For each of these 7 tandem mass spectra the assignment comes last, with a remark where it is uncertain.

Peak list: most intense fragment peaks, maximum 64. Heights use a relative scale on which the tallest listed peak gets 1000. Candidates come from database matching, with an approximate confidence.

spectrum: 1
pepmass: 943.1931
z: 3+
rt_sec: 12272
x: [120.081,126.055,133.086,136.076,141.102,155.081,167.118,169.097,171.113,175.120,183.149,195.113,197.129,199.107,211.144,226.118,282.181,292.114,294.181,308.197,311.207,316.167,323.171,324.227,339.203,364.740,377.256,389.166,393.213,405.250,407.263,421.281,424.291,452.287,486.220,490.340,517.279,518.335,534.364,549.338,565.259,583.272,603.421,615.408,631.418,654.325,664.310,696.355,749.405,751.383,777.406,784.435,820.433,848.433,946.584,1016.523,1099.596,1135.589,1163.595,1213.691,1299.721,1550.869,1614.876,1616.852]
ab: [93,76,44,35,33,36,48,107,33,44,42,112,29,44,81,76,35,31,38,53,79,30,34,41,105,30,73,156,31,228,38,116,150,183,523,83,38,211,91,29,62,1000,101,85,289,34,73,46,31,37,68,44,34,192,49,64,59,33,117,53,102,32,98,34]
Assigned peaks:
y3	292.114
y4	389.166
y5	486.220
y6	583.272
y7	696.355
y12	1213.691
b2	155.081
b3	226.118
b4	339.203
b5	452.287
b6	549.338
b13	1299.721
b16	1614.876
y6-H2O	565.259
b16-CH4SO	1550.869
a4	311.207
a5	424.291
internal PA-CO	141.102
internal PP-CO	167.118
internal PA	169.097
internal PT-CO	171.113
internal LP-CO	183.149
internal PP	195.113
internal PT	199.107
internal LP	211.144
internal PAL	282.181
internal LPP	308.197
internal PAF	316.167
internal PPQ	323.171
internal LLP	324.227
internal PPPT	393.213
internal LPPP	405.250
internal LLPP	421.281
internal PPPPQ	517.279
internal PPPLL	518.335
internal PPLLL	534.364
internal PPPLLL	631.418
internal PPQM(ox)LA	654.325
internal PPPPQM(ox)	664.310
imm(F)	120.081
Rank 1: GPALLPPPPQM(ox)LAPAFPPPLLLPPPTGD 90%
Precursor error: +6.4 ppm
Explained intensity: 76%
Neutral mass: 2826.557 Da

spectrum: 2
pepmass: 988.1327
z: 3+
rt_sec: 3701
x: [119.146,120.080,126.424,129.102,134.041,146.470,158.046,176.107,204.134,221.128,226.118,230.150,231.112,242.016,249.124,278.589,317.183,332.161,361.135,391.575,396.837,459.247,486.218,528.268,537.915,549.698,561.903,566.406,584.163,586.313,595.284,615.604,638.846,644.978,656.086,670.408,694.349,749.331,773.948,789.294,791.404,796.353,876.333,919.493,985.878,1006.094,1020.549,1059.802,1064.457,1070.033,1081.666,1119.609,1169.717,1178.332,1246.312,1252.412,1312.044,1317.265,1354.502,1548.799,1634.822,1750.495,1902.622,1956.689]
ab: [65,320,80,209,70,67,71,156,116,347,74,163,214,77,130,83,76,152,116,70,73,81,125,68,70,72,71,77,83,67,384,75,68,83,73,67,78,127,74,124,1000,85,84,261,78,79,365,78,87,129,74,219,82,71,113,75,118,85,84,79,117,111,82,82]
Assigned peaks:
y2	204.134
y6	595.284
y7	694.349
y8	791.404
y9	919.493
y10	1020.549
y11	1119.609
y16	1634.822
b2	249.124
y1-H2O	129.102
b2-H2O	231.112
b3-H2O	332.161
a2	221.128
internal TK	230.150
internal TGSD	361.135
imm(F)	120.080
Rank 1: FTTGSDSESESSLSGEELVTKPVGGNYGK 90%
Precursor error: +1.2 ppm
Explained intensity: 51%
Neutral mass: 2961.376 Da

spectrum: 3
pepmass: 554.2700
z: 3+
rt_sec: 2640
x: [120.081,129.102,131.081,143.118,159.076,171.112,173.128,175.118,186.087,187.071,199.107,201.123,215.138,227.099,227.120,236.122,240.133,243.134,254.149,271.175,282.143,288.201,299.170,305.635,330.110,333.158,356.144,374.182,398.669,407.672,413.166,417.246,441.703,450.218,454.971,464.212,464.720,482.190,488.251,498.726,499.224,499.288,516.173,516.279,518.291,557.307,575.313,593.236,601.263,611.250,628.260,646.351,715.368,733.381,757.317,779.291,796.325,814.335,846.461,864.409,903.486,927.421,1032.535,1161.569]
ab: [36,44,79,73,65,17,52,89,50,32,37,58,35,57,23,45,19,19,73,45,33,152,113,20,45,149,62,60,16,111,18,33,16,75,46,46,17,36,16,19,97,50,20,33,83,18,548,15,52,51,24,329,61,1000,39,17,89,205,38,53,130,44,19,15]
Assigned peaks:
y1	175.118
y2	288.201
y3	417.246
y4	518.291
y5	575.313
y6	646.351
y7	733.381
y8	846.461
y9	903.486
y10	1032.535
y11	1161.569
b2	243.134
y2-NH3	271.175
y5-H2O	557.307
y7-H2O	715.368
b5-H2O	611.250
a2	215.138
internal SA-CO	131.081
internal GI-CO	143.118
internal SA	159.076
internal GI	171.112
internal IS-CO	173.128
internal EG	187.071
internal IS	201.123
internal PEE	356.144
internal PEEG	413.166
internal C(cam)PEE	516.173
Rank 1: (ac)-SIC(cam)PEEGISAGTELR 90%
Precursor error: +6.5 ppm
Explained intensity: 62%
Neutral mass: 1659.788 Da

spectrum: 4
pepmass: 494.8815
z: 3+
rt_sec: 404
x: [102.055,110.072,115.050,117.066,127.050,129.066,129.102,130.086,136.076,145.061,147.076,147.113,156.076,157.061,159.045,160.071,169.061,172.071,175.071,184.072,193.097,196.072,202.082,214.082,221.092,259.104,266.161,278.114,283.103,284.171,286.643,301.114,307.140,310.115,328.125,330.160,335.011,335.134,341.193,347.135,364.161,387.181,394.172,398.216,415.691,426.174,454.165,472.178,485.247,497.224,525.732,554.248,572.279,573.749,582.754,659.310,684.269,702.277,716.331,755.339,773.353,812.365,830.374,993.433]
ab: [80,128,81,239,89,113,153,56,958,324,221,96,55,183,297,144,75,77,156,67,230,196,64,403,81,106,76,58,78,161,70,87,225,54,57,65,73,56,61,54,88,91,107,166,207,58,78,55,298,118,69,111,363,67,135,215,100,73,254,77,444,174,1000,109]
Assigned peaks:
y1	147.113
y2	284.171
y3	341.193
y4	398.216
y5	485.247
y6	572.279
y6^2+	286.643
y7	659.310
y7^2+	330.160
y8	716.331
y9	773.353
y9^2+	387.181
y10	830.374
y10^2+	415.691
y11	993.433
y11^2+	497.224
y12^2+	525.732
y13^2+	554.248
y14^2+	582.754
b2	145.061
y1-H2O	129.102
y1-NH3	130.086
y2-H2O	266.161
y9-H2O	755.339
y10-H2O	812.365
y14-H2O^2+	573.749
b2-H2O	127.050
b3-H2O	214.082
b4-H2O	301.114
b7-H2O	472.178
a2	117.066
internal GG	115.050
internal SS-CO	147.076
internal SS-H2O	157.061
internal GGG	172.071
internal SS	175.071
internal SGG-H2O	184.072
internal GY-CO	193.097
internal SGG	202.082
internal GY	221.092
internal SGGG	259.104
internal GGY	278.114
internal GGGY	335.134
imm(H)	110.072
imm(Y)	136.076
Rank 1: GSSSGGGYGGGSSSGGHK 99%
Precursor error: +6.4 ppm
Explained intensity: 81%
Neutral mass: 1481.623 Da

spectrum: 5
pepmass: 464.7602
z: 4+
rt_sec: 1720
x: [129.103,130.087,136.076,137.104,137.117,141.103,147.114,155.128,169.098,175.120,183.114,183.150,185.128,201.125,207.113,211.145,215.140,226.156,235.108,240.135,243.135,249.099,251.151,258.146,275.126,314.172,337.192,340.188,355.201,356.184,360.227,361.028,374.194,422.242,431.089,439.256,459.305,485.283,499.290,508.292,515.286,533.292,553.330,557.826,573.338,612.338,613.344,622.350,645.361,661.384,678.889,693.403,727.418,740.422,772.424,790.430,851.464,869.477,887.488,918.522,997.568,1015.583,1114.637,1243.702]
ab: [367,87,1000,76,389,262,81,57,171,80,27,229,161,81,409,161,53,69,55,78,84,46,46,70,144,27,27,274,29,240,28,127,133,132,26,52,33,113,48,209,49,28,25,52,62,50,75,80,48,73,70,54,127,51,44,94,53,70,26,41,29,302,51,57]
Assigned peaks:
y1	147.114
y4	533.292
y5	661.384
y6	790.430
y7	918.522
y8	1015.583
y8^2+	508.292
y9	1114.637
y9^2+	557.826
y10	1243.702
y10^2+	622.350
y11^2+	678.889
y12^2+	727.418
y12^3+	485.283
b2	235.108
b6	613.344
y1-H2O	129.103
y1-NH3	130.087
y2-H2O	258.146
y4-H2O	515.286
y6-H2O	772.424
y8-H2O	997.568
y8-H2O^2+	499.290
a2	207.113
internal PA-CO	141.103
internal PA	169.098
internal PL-CO	183.150
internal PL	211.145
internal LE-CO	215.140
internal PK	226.156
internal LE	243.135
internal PLE	340.188
internal PLEV	439.256
internal PKEKE	612.338
imm(Y)	136.076
Rank 1: AYPAPLEVPKEKEKEK 99%
Precursor error: +1.4 ppm
Explained intensity: 68%
Neutral mass: 1855.012 Da

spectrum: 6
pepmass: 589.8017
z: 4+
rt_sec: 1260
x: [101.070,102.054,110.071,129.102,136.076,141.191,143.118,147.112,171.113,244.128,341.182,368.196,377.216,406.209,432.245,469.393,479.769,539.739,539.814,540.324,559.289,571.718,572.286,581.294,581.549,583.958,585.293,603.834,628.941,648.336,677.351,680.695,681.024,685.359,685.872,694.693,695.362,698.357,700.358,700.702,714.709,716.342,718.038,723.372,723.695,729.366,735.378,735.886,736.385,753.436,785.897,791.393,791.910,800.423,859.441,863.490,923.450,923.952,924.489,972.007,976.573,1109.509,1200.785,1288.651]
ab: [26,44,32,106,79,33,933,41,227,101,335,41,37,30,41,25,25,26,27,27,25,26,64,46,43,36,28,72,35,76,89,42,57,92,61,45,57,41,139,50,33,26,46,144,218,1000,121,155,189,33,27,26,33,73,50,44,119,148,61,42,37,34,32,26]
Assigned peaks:
y2	244.128
y3	341.182
y6	735.378
y6^2+	368.196
y7	863.490
y7^2+	432.245
y8	976.573
y10^2+	603.834
y11^2+	685.359
y12^2+	735.886
y17^3+	700.358
y18^3+	729.366
b2	171.113
y5-NH3	581.294
y8-H2O^2+	479.769
y13-H2O^2+	791.393
a2	143.118
parent-H2O^4+	585.293
imm(Q)	101.070
imm(E)	102.054
imm(H)	110.071
imm(Y)	136.076
y12^2+ isotope	736.385
Rank 1: GLSTRNQETYETLKHEKPPQ 99%
Precursor error: -1.8 ppm
Explained intensity: 63%
Neutral mass: 2355.178 Da

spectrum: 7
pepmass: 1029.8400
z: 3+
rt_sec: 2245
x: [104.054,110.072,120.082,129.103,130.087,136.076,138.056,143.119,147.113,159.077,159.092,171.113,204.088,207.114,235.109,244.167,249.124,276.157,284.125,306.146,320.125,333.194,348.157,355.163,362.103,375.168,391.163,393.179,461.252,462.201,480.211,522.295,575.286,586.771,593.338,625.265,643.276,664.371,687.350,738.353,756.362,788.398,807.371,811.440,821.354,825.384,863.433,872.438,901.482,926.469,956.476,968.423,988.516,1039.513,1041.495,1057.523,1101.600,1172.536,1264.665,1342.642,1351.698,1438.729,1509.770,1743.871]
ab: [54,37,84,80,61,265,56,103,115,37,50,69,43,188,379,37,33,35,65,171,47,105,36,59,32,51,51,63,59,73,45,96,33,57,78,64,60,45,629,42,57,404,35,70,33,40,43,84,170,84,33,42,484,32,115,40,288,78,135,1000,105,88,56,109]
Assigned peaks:
y1	147.113
y2	333.194
y3	461.252
y5	687.350
y6	788.398
y7	901.482
y8	988.516
y9	1101.600
y10	1264.665
y11	1351.698
y12	1438.729
y13	1509.770
y15	1743.871
y15^2+	872.438
y1-H2O	129.103
y1-NH3	130.087
y15-H2O^2+	863.433
internal AS	159.077
internal YA-CO	207.114
internal YA	235.109
internal YAA	306.146
internal PEQ	355.163
internal YAAS	393.179
imm(Y)	136.076
imm(W)	159.092
Rank 1: ETTKPSKQSNNKYAASSYLSLTPEQWK at M+1 30%; alternatively ETTKPSKQSNN(deam)KYAASSYLSLTPEQWK 20%; alternatively ETTKPSKQSN(deam)NKYAASSYLSLTPEQWK 20%; alternatively ETTKPSKQ(deam)SNNKYAASSYLSLTPEQWK 15%
Neutral mass: 3086.498 Da (M+1 peak)

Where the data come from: Sample organism: Homo sapiens. Precursor fragmentation: HCD.